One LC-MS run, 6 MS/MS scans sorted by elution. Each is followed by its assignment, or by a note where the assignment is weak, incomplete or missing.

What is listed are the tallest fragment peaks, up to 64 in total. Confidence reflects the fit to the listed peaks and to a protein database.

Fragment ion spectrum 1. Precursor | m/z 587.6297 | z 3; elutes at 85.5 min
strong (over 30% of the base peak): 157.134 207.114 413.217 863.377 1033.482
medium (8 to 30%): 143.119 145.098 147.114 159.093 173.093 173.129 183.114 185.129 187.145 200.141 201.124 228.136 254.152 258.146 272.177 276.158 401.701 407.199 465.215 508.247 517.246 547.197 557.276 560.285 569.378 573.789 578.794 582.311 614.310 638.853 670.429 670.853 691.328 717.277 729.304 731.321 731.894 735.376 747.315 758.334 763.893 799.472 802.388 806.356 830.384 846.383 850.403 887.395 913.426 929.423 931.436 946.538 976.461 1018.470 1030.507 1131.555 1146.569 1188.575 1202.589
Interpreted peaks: y1 = 147.114, y6(2+) = 407.199, y9(2+) = 578.794, y10(2+) = 614.310, y11(2+) = 670.853, y12(2+) = 763.893, y10-CH4SO(2+) = 582.311, y11-CH4SO(2+) = 638.853, y12-CH4SO(2+) = 731.894, a2 = 207.114, Imm-W = 159.093
Peptide: SFWLATIERSEM[Oxidation]FK
Posterior probability: 80%

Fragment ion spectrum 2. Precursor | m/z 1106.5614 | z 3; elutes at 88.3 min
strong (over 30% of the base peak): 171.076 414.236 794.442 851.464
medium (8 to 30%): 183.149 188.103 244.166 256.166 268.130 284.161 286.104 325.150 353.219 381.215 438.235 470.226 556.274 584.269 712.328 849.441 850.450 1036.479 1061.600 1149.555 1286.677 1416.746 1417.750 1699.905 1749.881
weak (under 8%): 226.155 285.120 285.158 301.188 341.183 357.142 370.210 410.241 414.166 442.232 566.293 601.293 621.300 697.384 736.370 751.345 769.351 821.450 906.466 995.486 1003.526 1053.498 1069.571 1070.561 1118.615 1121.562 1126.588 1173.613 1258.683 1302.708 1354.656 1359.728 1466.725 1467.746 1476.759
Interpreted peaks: y2 = 244.166, y3 = 301.188, y4 = 414.236, y7 = 697.384, y8 = 794.442, y9 = 851.464, y11 = 1061.600, y12 = 1118.615, y14 = 1302.708, y15 = 1359.728, y16 = 1416.746, y19 = 1699.905, y19(2+) = 850.450, b4 = 357.142, b5 = 470.226, y2-H2O = 226.155, y3-NH3 = 284.161, a5 = 442.232, int(P[Oxidation]G) = 171.076, int(GPP[Oxidation]) = 268.130, int(GIGG) = 285.158, int(P[Oxidation]GD) = 286.104, int(GPP[Oxidation]G) = 325.150, int(GIP[Oxidation]G) = 341.183, int(PP[Oxidation]GI) = 381.215, int(P[Oxidation]GDQ) = 414.166, int(P[Oxidation]GDQGL) = 584.269, y16 13C = 1417.750
Peptide: GEP[Oxidation]GIP[Oxidation]GDQGLQGPP[Oxidation]GIP[Oxidation]GIGGPSGPIGPP[Oxidation]GIP[Oxidation]GPK
Posterior probability: 35%

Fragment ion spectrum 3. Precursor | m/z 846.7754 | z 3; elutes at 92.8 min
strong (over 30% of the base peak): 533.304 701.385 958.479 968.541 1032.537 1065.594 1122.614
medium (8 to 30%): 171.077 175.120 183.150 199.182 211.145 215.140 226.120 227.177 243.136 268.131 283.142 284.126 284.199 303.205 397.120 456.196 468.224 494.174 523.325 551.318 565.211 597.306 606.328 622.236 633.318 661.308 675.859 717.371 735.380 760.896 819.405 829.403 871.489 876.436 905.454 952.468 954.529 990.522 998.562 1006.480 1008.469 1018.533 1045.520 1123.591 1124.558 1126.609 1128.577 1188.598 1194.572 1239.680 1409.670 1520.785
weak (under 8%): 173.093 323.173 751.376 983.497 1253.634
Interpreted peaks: y3 = 303.205, y7 = 701.385, y9 = 871.489, y10 = 968.541, y11 = 1065.594, y11(2+) = 533.304, y12 = 1122.614, y14(2+) = 675.859, y16 = 1520.785, y16(2+) = 760.896, y24(2+) = 1128.577, b3 = 283.142, b5 = 468.224, b8 = 735.380, b10 = 905.454, b11 = 1018.533, b13 = 1188.598, b8-H2O = 717.371, int(P[Oxidation]GP) = 268.131, int(P[Oxidation]GPMG) = 456.196, int(PGLP[Oxidation]GL) = 551.318
Peptide: GPQGQPGLP[Oxidation]GLP[Oxidation]GPMGPPGLP[Oxidation]GIDGVK
Posterior probability: 70%

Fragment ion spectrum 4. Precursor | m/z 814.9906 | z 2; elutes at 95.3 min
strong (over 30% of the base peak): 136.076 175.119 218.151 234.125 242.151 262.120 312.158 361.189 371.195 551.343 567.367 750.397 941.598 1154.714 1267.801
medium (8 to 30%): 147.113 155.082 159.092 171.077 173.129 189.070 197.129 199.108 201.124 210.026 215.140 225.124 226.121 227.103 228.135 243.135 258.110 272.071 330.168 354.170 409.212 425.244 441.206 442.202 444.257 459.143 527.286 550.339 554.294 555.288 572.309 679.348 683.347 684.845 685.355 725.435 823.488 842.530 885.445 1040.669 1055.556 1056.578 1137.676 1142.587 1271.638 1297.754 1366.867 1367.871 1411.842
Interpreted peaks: y1 = 147.113, y2 = 218.151, y8 = 842.530, y9 = 941.598, y10 = 1040.669, y11 = 1154.714, y12 = 1267.801, y13 = 1366.867, b2 = 262.120, b3 = 361.189, b12 = 1297.754, y2-NH3 = 201.124, y11-NH3 = 1137.676, a2 = 234.125, int(LGA) = 242.151, y13 13C = 1367.871
Peptide: NFVINVVNRLGAIAK as its M+1 isotope
Posterior probability: 99%
Calculated monoisotopic mass: 1626.9570 Da
Bond coverage: 9 of 14
Stretches of unproven order: N1-F2, N8-A12

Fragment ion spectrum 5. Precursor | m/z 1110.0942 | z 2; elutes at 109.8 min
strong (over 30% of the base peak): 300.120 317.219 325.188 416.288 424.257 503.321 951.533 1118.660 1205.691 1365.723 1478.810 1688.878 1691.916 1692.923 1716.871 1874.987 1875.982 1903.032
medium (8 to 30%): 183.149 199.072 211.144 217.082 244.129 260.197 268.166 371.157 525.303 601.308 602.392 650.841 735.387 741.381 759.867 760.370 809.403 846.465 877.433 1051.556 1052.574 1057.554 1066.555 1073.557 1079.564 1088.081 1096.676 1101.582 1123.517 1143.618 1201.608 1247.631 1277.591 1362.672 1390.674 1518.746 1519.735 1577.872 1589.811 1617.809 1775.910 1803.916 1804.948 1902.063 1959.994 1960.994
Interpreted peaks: none made
Peptide: no reliable match

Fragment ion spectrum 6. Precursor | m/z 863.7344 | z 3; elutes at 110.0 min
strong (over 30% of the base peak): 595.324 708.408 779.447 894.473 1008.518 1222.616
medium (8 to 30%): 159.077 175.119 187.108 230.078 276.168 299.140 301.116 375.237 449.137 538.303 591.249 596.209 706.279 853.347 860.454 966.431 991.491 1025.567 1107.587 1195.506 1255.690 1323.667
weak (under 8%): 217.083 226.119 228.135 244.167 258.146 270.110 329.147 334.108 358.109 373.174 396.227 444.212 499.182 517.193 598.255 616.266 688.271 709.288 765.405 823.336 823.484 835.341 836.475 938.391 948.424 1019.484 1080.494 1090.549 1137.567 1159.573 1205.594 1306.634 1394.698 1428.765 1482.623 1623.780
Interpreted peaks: y1 = 175.119, y2 = 276.168, y3 = 375.237, y4 = 538.303, y5 = 595.324, y6 = 708.408, y7 = 779.447, y8 = 894.473, y9 = 1008.518, y10 = 1107.587, y11 = 1222.616, y12 = 1323.667, y13 = 1394.698, y15 = 1623.780, b2 = 159.077, b3 = 258.146, b4 = 373.174, b5 = 444.212, b6 = 591.249, b7 = 706.279, b8 = 853.347, b9 = 966.431, b11 = 1195.506, b14 = 1482.623, y9-NH3 = 991.491, y11-NH3 = 1205.594, y12-NH3 = 1306.634, b7-H2O = 688.271, b8-H2O = 835.341, b9-H2O = 948.424, int(TD) = 217.083, int(IN) = 228.135, int(ND) = 230.078, int(NDA) = 301.116, int(DVN) = 329.147, int(DAM[Oxidation]) = 334.108, int(DAM[Oxidation]D) = 449.137
Peptide: SAVDAM[Oxidation]DFINDATDVNDALGYVTR
Posterior probability: 99%
Calculated monoisotopic mass: 2588.1701 Da
Bond coverage: 21 of 23
Stretches of unproven order: S1-A2, N10-D11

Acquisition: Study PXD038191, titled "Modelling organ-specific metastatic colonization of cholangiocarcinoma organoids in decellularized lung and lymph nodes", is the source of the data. The sample comes from Homo sapiens. Decellularized human lung and lymph node extracellular matrix scaffolds were profiled by proteomics to define tissue-specific ECM composition. The scaffolds serve as a model of metastatic colonization by cholangiocarcinoma organoids. This deposit covers the decellularized tissue samples, label-free. Conditions of this sample: material: decellularized lung tissue. Digestion enzyme: trypsin. MS/MS on Orbitrap Fusion Lumos, fragmentation by HCD.